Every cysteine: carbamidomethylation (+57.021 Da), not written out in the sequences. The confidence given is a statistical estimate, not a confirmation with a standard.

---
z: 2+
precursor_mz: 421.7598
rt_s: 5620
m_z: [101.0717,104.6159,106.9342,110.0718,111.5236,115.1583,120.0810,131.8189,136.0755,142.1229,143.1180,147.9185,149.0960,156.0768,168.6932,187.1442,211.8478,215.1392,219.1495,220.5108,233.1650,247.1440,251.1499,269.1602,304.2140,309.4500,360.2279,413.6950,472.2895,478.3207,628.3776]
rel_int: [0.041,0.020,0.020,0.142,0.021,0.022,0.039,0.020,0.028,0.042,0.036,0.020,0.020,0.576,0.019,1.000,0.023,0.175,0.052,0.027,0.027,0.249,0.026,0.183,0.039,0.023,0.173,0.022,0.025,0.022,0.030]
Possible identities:
1. TIVFIIH, probability 0.80
Observed mass: 841.505 Da
Peak labels:
ion	m/z
H immonium	110.0718
F immonium	120.0810
y1	156.0768
a2	187.1442
b2	215.1392
VF-CO internal	219.1495
VF internal	247.1440
y2-H2O	251.1499
y2	269.1602
IVF internal	360.2279
y5	628.3776

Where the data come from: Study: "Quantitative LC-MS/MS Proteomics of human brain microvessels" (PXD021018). Sample: Homo sapiens. Proteins were digested with trypsin. The peptide ions were fragmented by HCD; the mass spectrometer was Q Exactive HF.